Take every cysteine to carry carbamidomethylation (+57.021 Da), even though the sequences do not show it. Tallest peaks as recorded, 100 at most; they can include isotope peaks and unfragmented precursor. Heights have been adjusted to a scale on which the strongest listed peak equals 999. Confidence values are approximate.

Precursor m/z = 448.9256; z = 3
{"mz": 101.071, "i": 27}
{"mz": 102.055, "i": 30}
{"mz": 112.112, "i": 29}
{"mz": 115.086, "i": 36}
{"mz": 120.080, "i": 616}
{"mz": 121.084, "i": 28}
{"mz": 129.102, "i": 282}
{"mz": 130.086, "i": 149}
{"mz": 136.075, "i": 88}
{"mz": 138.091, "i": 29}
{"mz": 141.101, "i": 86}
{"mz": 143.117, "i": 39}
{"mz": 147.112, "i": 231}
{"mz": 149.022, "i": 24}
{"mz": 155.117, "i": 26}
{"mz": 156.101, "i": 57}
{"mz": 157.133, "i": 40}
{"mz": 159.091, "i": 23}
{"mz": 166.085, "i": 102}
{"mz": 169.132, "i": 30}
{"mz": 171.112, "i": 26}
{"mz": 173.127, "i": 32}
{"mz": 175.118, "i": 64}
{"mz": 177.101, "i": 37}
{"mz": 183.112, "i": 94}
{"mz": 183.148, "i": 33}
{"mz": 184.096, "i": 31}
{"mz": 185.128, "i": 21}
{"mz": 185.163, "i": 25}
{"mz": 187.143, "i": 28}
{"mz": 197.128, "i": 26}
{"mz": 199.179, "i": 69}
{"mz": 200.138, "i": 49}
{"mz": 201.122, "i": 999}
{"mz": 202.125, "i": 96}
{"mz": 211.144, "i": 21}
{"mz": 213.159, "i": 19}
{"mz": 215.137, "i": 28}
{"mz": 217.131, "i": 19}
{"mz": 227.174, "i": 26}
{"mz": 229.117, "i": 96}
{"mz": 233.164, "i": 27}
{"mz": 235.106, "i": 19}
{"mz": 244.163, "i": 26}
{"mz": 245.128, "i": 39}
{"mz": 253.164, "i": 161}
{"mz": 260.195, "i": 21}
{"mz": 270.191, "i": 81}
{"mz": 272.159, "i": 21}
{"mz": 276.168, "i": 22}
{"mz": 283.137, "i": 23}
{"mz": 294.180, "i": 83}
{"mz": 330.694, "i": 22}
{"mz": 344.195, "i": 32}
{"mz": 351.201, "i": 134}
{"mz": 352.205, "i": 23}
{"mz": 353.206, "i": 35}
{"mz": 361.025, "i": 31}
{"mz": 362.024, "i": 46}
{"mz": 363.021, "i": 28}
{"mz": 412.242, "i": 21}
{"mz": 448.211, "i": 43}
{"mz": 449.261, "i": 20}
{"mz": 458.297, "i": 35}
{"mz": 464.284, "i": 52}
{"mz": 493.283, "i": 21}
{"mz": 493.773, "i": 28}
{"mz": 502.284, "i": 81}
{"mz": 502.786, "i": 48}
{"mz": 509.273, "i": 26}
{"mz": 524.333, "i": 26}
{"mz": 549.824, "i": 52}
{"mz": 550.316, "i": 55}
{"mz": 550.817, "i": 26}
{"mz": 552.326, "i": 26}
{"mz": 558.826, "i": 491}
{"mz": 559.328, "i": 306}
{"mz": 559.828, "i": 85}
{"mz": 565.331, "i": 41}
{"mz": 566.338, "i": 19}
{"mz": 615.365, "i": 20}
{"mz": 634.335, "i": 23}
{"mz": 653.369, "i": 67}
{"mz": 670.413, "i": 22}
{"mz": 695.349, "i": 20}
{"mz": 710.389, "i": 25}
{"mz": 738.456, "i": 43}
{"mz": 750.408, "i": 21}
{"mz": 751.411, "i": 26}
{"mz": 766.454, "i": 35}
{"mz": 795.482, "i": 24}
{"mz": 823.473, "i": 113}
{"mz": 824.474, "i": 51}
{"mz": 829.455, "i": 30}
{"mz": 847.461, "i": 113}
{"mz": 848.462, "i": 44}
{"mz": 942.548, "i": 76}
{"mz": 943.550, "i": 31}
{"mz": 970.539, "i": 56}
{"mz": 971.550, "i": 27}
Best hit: DLLRPGQTLGFK, confident, 99%
Modifications: none; Chemical formula: C61H101N17O17; Calculated monoisotopic mass: 1343.7561 Da; Error: -0.9 ppm; Cleavages seen: 10 of 11; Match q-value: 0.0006; Observed mass: 1343.755 Da; Order taken from the database: G6-Q7
Ions assigned:
201.122,a2
120.080,F immonium
558.826,y10++
559.328,y10++ M+1
129.102,y1-H2O
147.112,y1
130.086,y1-NH3
351.201,y3
847.461,y8
202.125,a2 M+1
229.117,b2
559.828,y10++ M+2
294.180,y2
270.191,int LR
502.284,y9++
199.179,int LL-CO
550.316,y10-NH3++
549.824,y10-H2O++
464.284,y4
502.786,y9++ M+1
848.462,y8 M+1
565.331,y5
143.117,int LG-CO
829.455,y8-H2O
121.084,F immonium M+1
215.137,int TL
493.773,y9-NH3++
187.143,int TL-CO
101.071,Q immonium
197.128,int TL-H2O
171.112,int LG
550.817,y10-NH3++ M+1
227.174,int LL
283.137,int PGQ
352.205,y3 M+1
276.168,y2-H2O
272.159,int TLG
493.283,y9-H2O++
750.408,y7
615.365,y11++
566.338,y5 M+1

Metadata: Peptides were generated by digestion with trypsin. These are HCD spectra acquired on Q Exactive Plus.